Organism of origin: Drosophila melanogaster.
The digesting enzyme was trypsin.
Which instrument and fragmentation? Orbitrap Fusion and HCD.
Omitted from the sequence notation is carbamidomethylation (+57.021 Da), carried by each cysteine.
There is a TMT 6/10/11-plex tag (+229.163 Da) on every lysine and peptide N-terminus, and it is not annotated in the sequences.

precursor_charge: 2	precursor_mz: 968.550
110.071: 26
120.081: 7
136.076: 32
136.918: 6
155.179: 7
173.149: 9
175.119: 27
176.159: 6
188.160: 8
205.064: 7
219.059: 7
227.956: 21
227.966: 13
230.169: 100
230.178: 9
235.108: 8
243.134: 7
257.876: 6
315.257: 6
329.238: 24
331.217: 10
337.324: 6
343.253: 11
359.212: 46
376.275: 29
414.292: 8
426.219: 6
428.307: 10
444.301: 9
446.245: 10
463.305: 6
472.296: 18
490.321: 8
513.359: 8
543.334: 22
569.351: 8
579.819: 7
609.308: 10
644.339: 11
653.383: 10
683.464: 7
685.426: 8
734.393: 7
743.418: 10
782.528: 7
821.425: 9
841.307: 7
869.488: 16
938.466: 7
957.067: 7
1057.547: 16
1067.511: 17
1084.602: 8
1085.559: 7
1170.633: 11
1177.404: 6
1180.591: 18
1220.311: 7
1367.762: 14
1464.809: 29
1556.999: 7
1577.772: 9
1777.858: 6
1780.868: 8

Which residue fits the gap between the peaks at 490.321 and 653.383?
Observed 163.062, residue mass 163.063, matched to tyrosine (Y).

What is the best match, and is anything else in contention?
VVDAEWQILYNK
Match confidence: confident, 99%

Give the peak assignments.
imm Y at 136.076, whole tag at 230.169, b1 at 329.238, y1 at 376.275, b2 at 428.307, y2 at 490.321, b3 at 543.334, y3 at 653.383, b5 at 743.418, b7 at 1057.547, b8 at 1170.633